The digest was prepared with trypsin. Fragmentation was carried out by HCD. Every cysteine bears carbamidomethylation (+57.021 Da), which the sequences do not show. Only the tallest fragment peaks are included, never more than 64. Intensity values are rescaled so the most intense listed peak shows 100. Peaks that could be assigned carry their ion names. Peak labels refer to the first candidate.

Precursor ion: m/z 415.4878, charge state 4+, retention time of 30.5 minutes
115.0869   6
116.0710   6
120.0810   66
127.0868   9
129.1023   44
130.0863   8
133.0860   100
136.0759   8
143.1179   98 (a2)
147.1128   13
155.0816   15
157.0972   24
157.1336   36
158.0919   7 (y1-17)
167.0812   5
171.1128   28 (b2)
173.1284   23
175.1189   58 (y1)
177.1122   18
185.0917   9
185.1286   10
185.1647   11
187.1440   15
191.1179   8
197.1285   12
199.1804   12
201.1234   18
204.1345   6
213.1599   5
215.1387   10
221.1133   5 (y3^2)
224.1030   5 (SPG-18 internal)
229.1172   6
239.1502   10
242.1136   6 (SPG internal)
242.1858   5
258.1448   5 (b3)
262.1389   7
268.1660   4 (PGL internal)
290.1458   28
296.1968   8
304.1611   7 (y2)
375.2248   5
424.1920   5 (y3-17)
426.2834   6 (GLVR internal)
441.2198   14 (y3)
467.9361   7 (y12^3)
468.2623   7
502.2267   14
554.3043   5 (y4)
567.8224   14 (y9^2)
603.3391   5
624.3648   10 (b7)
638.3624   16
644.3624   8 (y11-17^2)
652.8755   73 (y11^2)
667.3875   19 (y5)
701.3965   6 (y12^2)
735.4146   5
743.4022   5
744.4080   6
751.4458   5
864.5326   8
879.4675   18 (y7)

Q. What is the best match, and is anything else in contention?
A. AVSPGLVRPDLLHER - secure

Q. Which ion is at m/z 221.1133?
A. Peak at m/z 221.1133, assigned y3^2: the last 3 residues (HER), charge 2+.